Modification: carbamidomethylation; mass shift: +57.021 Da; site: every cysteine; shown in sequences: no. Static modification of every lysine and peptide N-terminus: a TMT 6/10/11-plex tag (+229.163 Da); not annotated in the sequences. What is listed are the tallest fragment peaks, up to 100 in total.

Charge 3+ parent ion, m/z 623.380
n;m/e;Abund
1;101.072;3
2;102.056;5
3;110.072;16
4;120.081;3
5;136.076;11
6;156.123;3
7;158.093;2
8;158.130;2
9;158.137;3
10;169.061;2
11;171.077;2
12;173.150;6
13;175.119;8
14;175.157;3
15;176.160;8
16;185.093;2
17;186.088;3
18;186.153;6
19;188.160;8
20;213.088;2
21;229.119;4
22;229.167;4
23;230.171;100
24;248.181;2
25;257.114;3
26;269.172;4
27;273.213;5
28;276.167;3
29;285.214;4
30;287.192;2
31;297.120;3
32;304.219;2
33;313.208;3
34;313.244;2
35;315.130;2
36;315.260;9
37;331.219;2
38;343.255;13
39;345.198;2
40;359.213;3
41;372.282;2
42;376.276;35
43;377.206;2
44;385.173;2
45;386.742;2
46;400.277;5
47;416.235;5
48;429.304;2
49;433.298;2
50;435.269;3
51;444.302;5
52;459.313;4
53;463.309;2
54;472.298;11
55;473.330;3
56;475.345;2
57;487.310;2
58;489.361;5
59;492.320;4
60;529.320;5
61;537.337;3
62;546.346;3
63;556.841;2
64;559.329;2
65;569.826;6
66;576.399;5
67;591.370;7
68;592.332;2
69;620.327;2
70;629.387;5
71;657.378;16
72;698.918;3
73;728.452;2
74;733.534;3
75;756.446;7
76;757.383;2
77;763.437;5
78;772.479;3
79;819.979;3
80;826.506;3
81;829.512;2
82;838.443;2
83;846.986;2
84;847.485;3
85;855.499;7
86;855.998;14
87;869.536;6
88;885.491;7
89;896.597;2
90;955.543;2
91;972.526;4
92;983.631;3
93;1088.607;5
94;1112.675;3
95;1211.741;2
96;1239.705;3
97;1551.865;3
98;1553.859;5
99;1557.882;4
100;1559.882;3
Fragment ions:
376.28 y1
733.53 y2
896.60 y3
983.63 y4
492.32 y4²⁺
1112.68 y5
556.84 y5²⁺
1211.74 y6
698.92 y8²⁺
763.44 y9²⁺
343.26 b1
472.30 b2
529.32 b3
657.38 b4
756.45 b5
885.49 b6
972.53 b7
315.26 a1
444.30 a2
629.39 a4
728.45 a5
297.12 internal EGQ-H2O
315.13 internal EGQ
101.07 imm(Q)
102.06 imm(E)
136.08 imm(Y)
230.17 tag ion
Assignment: LEGQVESYKK
Estimated confidence: very strong, 99%
Mods: only the fixed ones
Share of listed intensity explained: 50%
Backbone bonds with an ion: 9 of 9
From protein: Protein Hook homolog 3 (Hook3, Q8BUK6)
Position in protein: 316-325
Measured neutral mass: 1867.118 Da

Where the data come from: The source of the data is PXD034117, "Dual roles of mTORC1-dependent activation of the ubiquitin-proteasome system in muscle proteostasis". Organism of origin: Mus musculus. Experimental condition: material: skeletal muscle. The digest was prepared with trypsin. Instrument: Q Exactive HF.